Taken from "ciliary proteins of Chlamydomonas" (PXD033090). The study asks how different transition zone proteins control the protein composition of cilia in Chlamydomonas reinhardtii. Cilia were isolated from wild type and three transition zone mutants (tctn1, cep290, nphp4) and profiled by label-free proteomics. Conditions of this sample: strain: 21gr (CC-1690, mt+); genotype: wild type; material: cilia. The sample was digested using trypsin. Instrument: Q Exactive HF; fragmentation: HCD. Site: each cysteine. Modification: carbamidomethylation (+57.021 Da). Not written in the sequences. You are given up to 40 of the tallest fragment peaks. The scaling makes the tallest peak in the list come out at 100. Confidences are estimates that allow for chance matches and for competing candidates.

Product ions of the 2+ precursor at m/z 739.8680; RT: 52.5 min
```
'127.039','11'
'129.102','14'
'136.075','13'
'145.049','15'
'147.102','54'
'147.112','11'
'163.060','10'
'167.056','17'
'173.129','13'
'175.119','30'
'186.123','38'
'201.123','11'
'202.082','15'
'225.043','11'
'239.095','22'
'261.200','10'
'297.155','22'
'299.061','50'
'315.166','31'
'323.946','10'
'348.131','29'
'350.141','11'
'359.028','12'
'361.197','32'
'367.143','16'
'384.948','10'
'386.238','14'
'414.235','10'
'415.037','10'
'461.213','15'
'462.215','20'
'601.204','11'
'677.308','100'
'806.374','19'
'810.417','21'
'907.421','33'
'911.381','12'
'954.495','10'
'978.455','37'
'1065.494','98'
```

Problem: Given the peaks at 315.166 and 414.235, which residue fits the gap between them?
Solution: The difference is 99.069, which corresponds to valine (V), residue mass 99.068.

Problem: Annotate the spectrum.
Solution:
ion	m/z
y1+	175.119
y2+	361.197
y7+	806.374
y8+	907.421
y9+	978.455
y10+	1065.494
b2+	201.123
b3+	315.166
b4+	414.235
b3-H2O+	297.155
a2+	173.129
a4+	386.238

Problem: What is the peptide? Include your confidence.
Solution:
#1 LSNVSATSSAAEWR: 0.99

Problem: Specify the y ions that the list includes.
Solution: y1, y2, y7, y8, y9 and y10.

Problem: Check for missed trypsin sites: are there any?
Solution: Missed sites: 0.

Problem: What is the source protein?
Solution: VIT domain-containing protein (CHLRE_06g297800v5, A0A2K3DQQ3), residues 2449 to 2462.